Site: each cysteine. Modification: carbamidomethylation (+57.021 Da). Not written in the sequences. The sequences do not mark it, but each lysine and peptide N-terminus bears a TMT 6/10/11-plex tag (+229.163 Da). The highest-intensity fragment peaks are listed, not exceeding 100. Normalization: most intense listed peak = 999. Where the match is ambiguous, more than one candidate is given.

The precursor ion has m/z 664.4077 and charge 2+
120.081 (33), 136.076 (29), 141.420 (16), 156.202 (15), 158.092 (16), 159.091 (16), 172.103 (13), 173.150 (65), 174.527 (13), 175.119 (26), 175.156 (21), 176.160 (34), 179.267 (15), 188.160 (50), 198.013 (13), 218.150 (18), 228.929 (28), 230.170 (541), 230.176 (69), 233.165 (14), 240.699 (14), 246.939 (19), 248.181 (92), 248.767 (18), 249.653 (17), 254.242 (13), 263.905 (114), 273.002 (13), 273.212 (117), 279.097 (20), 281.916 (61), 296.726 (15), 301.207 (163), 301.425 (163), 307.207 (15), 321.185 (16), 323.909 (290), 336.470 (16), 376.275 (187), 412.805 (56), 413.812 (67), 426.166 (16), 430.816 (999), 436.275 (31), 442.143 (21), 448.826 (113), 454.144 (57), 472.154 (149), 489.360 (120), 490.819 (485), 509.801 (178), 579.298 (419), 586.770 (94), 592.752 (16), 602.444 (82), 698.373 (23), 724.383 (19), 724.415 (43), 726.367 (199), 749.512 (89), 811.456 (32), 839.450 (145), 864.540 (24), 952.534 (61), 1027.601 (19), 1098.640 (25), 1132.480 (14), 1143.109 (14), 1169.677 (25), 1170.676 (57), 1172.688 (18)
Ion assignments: {"y1 +K": 376.275, "y2 +L": 489.360, "y3 +L": 602.444, "y4 +F": 749.512, "y5 +D": 864.540, "y6 +Y": 1027.601, "b1 +A": 301.207, "b3 +YD": 579.298, "b4 +F": 726.367, "b5 +L": 839.450, "b6 +L": 952.534, "a1": 273.212, "a2": 436.275, "a4": 698.373, "a5": 811.456, "int(YDF)": 426.166, "imm(F)": 120.081, "imm(Y)": 136.076, "intact tag": 230.170}
ID: AYDFLLK
Match probability: 0.99
Molecular formula: C59[13C]8H104N10[15N]2O15
Backbone bonds with an ion: 6 of 6
Source protein: Ras-related protein Rab-40B (Rab40b, Q8VHP8)
Species: Mus musculus
Precursor neutral mass: 1326.801 Da
Order not shown by the fragments: none

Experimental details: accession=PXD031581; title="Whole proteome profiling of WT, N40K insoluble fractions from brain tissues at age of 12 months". Sample: Mus musculus. Sample conditions: run type: fraction series; material: hippocampus; time: 12 months of age; extract: RIPA-insoluble fraction (8 M urea, 2% SDS); tmt mix: wild type and N40K transgenic; fraction: 25. Proteolysis was carried out with trypsin. Instrument: Q Exactive HF; fragmentation: HCD.